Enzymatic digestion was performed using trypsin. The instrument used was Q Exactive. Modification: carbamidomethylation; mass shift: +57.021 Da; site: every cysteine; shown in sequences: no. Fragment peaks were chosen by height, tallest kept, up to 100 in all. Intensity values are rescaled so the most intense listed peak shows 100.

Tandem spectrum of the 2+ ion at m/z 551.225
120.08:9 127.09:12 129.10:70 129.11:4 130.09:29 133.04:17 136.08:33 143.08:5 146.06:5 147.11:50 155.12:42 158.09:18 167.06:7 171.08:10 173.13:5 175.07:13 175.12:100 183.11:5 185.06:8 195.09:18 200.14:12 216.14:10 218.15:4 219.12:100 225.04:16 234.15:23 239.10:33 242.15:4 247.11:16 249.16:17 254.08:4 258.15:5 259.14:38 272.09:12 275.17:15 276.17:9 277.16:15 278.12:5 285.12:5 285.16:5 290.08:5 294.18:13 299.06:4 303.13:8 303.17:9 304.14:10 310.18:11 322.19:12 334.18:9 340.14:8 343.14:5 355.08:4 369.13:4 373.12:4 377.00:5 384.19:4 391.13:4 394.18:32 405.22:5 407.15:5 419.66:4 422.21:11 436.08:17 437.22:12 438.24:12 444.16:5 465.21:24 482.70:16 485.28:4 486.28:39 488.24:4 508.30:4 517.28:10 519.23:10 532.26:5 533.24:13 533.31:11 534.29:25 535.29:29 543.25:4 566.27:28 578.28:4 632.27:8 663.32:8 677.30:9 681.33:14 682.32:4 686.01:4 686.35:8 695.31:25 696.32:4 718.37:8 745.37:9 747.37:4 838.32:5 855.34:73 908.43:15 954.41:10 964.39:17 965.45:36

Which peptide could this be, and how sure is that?
M[+15.9949]VCETACSK (very strong)

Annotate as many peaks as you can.
ion	m/z
y1-H2O	129.10
y1-NH3	130.09
C(cam) immonium	133.04
y1	147.11
b2-CH4SO	183.11
y2-H2O	216.14
a2	219.12
y2	234.15
b2	247.11
b3-CH4SO	343.14
int CET-H2O	373.12
int CET	391.13
y3	394.18
b3	407.15
y7-NH3²⁺	419.66
y4	465.21
y5	566.27
y6-H2O	677.30
y6	695.31
y7-NH3	838.32
y7	855.34
y8	954.41